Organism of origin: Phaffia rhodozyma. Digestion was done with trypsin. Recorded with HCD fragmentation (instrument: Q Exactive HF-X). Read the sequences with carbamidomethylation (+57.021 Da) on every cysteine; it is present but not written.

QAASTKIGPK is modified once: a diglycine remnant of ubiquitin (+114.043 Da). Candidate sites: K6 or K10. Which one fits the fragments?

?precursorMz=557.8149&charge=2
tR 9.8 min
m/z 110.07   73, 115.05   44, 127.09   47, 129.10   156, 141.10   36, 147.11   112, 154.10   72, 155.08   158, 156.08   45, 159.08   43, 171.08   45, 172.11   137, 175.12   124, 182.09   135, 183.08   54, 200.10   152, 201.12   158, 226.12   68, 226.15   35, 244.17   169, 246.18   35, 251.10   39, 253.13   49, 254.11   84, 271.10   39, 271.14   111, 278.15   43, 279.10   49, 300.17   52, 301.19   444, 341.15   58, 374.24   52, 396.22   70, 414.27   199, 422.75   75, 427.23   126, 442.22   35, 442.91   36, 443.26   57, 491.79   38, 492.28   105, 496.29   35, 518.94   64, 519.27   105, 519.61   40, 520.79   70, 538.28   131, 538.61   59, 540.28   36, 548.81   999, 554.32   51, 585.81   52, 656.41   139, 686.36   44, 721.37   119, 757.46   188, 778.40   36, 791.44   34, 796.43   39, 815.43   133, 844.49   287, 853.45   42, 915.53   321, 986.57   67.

The modification resides on K6; written in full, QAASTK[+114.0429]IGPK. On the basis of y2 at 244.17, y3 at 301.19 and y4 at 414.27, the site that fits is K6, not K10.

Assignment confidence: near certain, 99%
Labelled peaks: internal-GP-CO at 127.09, y1-H2O at 129.10, y1 at 147.11, internal-GP at 155.08, internal-AS at 159.08, a2 at 172.11, b2-H2O at 182.09, b2-NH3 at 183.08, b2 at 200.10, y2-H2O at 226.15, y2 at 244.17, b3-H2O at 253.13, b3-NH3 at 254.11, b3 at 271.14, y3 at 301.19, b4-NH3 at 341.15, y4 at 414.27, y7++ at 422.75, b8-H2O++ at 427.23, prec-H2O++ at 548.81, y5 at 656.41, y6 at 757.46, b7-H2O at 796.43, y7 at 844.49, b8-H2O at 853.45, y8 at 915.53, y9 at 986.57